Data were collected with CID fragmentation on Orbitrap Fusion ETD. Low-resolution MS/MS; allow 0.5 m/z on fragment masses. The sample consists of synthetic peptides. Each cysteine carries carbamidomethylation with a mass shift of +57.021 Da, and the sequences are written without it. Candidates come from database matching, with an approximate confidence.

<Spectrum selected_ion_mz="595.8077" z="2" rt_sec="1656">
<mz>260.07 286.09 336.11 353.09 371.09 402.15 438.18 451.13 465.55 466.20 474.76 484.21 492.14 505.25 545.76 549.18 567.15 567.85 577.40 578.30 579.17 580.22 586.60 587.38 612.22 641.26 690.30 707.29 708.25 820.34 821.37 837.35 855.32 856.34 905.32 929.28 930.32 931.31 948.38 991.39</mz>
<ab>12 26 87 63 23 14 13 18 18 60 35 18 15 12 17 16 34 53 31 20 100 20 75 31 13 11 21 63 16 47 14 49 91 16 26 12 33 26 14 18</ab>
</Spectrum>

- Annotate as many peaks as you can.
  336.11 → y(3)+
353.09 → b(3)-H2O+
371.09 → b(3)+
451.13 → y(4)+
466.20 → b(4)-H2O+
474.76 → y(8)++
484.21 → b(4)+
505.25 → b(9)++
579.17 → y(5)+
580.22 → y(5)+ 13C
586.60 → precursor-H2O++
612.22 → b(5)+
690.30 → y(6)-NH3+
707.29 → y(6)+
708.25 → y(6)+ 13C
820.34 → y(7)+
821.37 → y(7)+ 13C
837.35 → b(7)-H2O+
855.32 → b(7)+
856.34 → b(7)+ 13C
948.38 → y(8)+
991.39 → b(9)-H2O+

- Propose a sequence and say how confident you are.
  EIQLQKDPGY
Posterior probability: 0.99

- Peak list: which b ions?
  b3, b4, b5, b7 and b9.

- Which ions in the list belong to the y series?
  y3, y4, y5, y6, y7 and y8.